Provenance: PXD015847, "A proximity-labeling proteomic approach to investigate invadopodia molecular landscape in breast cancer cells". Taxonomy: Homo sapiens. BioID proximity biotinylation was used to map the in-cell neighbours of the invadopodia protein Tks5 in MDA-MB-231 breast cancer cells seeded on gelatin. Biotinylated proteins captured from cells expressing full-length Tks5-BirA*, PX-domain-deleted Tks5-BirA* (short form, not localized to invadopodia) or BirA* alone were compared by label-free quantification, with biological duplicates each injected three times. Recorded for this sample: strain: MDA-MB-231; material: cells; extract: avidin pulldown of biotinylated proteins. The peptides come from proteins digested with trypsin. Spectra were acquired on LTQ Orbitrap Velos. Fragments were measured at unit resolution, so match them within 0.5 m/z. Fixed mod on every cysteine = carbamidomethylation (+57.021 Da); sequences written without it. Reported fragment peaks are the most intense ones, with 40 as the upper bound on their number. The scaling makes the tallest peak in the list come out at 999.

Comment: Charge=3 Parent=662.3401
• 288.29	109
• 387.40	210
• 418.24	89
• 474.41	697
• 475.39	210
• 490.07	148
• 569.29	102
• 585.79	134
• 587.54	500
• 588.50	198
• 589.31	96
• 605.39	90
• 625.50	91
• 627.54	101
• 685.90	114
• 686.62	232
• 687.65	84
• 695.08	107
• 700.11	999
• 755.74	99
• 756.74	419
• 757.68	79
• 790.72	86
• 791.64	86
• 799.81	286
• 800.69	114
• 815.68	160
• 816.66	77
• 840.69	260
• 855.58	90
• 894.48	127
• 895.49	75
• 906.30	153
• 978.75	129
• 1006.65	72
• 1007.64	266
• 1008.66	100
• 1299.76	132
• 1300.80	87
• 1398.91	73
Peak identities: y2 +IR 288.29, y3 +V 387.40, y4 +S 474.41, y5 +L 587.54, y6 +V 686.62, y7 +E 815.68, y8 +Y 978.75, y8 2+ 490.07, y14 2+ 855.58, b5 605.39, b7 +CQ[Deamidated] 894.48, b8 +I 1007.64, b9 2+ +Y 585.79, b10 +E 1299.76, b11 +V 1398.91, b11 2+ 700.11, b12 2+ +L 756.74, b15 2+ +SVI 906.30, b14-H2O 2+ 840.69, y4 M+1 475.39, y5 M+1 588.50, y6 M+1 687.65, y7 M+1 816.66, b7 M+1 895.49, b8 M+1 1008.66, b10 M+1 1300.80
ID: FQLTDCQ[Deamidated]IYEVLSVIR
Assignment confidence: likely
Could also be: FQ[Deamidated]LTDCQIYEVLSVIR (long shot)
Positional isomers that this scan does not fully resolve.
Organism: Homo sapiens